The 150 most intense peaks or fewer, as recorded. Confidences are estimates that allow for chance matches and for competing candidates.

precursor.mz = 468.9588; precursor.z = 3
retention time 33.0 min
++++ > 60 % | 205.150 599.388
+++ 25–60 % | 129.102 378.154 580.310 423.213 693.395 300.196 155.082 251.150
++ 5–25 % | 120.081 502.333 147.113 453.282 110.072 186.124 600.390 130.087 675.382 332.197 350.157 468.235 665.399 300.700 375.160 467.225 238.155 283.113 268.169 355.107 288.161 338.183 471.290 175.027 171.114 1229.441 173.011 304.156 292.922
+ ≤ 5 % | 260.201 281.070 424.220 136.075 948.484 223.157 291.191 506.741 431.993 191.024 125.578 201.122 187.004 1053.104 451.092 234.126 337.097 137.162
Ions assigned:
m/z 147.113: y1 +K
m/z 223.157: y4(2+) +IGK
m/z 502.333: y5 +G
m/z 599.388: y6 +P
m/z 300.196: y6(2+)
m/z 251.150: b2 +LH
m/z 338.183: b3 +S
m/z 580.310: b5 +LE
m/z 693.395: b6 +L
m/z 129.102: y1-18
m/z 130.087: y1-17
m/z 675.382: b6-18
m/z 665.399: a6
m/z 453.282: internal-PGIGK
m/z 467.225: internal-HSLE
m/z 110.072: imm. H
m/z 300.700: y6(2+) 13C
m/z 600.390: y6 13C
Leading candidate: LHSLELLPGIGKK (prob. 99%)
PTMs: none
Elemental formula: C65H113N17O17
Calculated monoisotopic mass: 1403.8500 Da
Mass error: +3.2 ppm
Cleavages seen: 8 of 12
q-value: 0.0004
Neutral mass: 1403.855 Da

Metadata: The sample under study is from Pyrococcus furiosus. Sample details: material: His-tag affinity eluate from cell lysate; genotype: His-tagged rpoD (RNA polymerase subunit D); treatment: pulldown bait: His-tagged RNA polymerase; time: 12 hours growth; medium: half-strength SME with yeast extract, peptone, pyruvate; setting: 95 °C, anaerobic. The digesting enzyme was trypsin. Instrument | Q Exactive HF.